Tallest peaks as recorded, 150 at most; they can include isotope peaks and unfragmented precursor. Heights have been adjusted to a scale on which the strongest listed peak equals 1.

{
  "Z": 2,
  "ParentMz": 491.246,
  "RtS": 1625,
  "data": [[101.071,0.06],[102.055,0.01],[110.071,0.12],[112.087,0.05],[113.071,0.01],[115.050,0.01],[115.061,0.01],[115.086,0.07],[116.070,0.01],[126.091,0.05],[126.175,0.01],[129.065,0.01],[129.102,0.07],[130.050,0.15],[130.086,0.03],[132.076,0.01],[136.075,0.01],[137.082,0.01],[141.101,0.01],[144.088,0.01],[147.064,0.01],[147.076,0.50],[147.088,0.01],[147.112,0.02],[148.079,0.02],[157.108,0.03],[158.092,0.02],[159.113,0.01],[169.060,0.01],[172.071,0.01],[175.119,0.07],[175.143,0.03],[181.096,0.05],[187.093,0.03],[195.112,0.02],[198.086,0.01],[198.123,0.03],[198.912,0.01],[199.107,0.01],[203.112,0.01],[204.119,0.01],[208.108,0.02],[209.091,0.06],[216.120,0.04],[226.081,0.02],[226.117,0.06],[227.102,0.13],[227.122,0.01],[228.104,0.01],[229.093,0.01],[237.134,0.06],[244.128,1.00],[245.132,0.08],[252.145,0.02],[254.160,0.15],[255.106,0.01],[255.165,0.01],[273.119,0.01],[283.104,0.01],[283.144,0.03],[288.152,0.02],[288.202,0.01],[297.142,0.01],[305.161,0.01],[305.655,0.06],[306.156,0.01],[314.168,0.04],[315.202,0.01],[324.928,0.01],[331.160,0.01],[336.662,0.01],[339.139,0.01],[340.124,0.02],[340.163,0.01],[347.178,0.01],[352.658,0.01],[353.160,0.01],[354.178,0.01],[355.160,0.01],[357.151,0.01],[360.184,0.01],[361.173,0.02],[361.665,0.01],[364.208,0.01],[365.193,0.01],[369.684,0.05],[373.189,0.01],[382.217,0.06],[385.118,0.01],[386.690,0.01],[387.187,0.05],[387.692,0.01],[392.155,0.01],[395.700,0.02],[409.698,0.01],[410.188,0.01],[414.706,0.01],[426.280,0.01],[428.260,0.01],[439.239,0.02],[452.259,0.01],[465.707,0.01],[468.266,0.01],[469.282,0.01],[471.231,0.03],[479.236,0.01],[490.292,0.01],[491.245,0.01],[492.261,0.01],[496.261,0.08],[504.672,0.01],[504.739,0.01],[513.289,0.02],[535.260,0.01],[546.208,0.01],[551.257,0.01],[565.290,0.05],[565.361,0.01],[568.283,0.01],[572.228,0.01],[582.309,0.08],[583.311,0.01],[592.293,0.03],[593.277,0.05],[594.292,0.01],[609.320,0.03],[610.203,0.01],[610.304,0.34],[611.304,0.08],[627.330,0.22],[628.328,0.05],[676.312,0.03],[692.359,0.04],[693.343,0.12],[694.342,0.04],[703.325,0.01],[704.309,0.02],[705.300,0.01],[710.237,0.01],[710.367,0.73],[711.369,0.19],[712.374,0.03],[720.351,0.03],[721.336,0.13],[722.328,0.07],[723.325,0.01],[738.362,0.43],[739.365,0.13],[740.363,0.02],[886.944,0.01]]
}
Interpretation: RPQGGNQPQ
Confidence: 0.99
Monoisotopic mass: 980.4788 Da
Bonds covered: 7 of 8
Peptide ends: one end was not made by the enzyme
Ion assignments: 244.13: y2, 710.37: a7, 147.08: y1, 738.36: b7, 610.30: b6, 711.37: a7 iso1, 130.05: y1-NH3, 254.16: b2, 227.10: y2-NH3, 739.37: b7 iso1, 721.34: b7-NH3, 245.13: y2 iso1, 496.26: b5, 582.31: a6, 611.30: b6 iso1, 237.13: b2-NH3, 226.12: y2-H2O, 382.22: b3, 305.66: b6 2+, 101.07: imm Q, 593.28: b6-NH3, 112.09: imm R-NH3, 369.68: b7 2+, 592.29: b6-H2O, 712.37: a7 iso2, 720.35: b7-H2O, 439.24: b4, 148.08: y1 iso1, 361.17: b7-NH3 2+, 740.36: b7 iso2, 409.70: b8-NH3 2+, 115.05: int GG, 306.16: b6 2+ iso1, 229.09: int GGN, 357.15: int QGGN, 354.18: y3-H2O, 255.17: b2 iso1, 172.07: int GN, 583.31: a6 iso1, 364.21: b3-H2O, 129.07: y1-H2O, 227.12: y2-H2O iso1, 468.27: a5, 355.16: y3-NH3, 491.25: precursor 2+, 297.14: b6-NH3 2+, 365.19: b3-NH3, 479.24: b5-NH3, 228.10: y2-NH3 iso1

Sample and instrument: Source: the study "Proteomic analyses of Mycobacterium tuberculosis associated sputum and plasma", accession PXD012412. The study covers Mycobacterium tuberculosis and Homo sapiens. Sample conditions: extract: FASP tryptic digest. Enzymatic digestion was performed using trypsin. Instrument: Q Exactive; fragmentation: HCD.